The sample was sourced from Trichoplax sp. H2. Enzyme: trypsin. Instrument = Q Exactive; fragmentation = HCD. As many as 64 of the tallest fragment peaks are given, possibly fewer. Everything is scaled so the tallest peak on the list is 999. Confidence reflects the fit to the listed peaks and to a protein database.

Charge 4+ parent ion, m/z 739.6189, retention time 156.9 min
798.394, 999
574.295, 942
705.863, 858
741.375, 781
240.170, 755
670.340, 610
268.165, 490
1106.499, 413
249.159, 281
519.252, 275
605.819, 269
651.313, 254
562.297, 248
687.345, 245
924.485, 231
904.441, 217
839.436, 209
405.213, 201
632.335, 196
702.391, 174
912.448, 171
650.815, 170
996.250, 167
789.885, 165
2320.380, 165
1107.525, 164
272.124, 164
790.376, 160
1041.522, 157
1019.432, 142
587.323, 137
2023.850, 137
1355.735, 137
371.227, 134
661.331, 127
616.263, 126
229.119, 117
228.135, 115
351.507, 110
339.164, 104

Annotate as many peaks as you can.
| m/z | ion |
|---|---|
| 574.295 | y5 |
| 702.391 | y6 |
| 839.436 | y7 |
| 562.297 | y10(2+) |
| 605.819 | y11(2+) |
| 670.340 | y12(2+) |
| 705.863 | y13(2+) |
| 741.375 | y14(2+) |
| 798.394 | y15(2+) |
| 912.448 | y17(2+) |
| 405.213 | b3 |
| 519.252 | b4 |
| 632.335 | b5 |
| 661.331 | y12-H2O(2+) |
| 789.885 | y15-NH3(2+) |
| 249.159 | a2 |
| 228.135 | internal NI |
| 229.119 | internal LD |
| 272.124 | internal AAE |

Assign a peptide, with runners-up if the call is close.
IYQNIQDGSLDLNAAESGVQHKPTNSR
Posterior probability: 99%